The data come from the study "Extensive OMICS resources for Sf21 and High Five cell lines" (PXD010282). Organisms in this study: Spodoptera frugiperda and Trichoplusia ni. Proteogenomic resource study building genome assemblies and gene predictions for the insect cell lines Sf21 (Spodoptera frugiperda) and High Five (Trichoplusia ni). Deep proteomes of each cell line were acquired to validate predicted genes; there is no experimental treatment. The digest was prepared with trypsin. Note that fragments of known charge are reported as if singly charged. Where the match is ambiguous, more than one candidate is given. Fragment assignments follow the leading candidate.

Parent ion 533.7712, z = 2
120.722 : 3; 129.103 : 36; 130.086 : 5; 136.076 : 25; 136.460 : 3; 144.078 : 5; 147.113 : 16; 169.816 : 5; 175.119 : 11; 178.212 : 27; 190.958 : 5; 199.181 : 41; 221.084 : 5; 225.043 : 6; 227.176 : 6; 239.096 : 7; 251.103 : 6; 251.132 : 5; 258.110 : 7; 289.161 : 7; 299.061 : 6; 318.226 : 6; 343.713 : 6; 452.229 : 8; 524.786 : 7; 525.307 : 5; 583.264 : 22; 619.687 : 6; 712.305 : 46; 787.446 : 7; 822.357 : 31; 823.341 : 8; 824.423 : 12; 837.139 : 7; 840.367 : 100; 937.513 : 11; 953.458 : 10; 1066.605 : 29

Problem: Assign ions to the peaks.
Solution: {"175.119": "y1", "289.161": "y2", "452.229": "y3", "583.264": "y4", "712.305": "y5", "840.367": "y6", "953.458": "y7", "227.176": "b2", "822.357": "y6-H2O", "823.341": "y6-NH3", "199.181": "a2", "258.110": "internal QE", "136.076": "imm Y"}

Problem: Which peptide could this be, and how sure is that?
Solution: ILQEMYNR (confidence 99%)

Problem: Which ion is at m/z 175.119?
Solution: The annotation at m/z 175.119 is y1, which stands for the last residue (R), charge 1+.

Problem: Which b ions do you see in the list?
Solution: b2.

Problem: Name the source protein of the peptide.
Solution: DDB1- and CUL4-associated factor 10 isoform X1 (LOC113505022, A0A7E5WRD4, Trichoplusia ni), residues 420 to 427.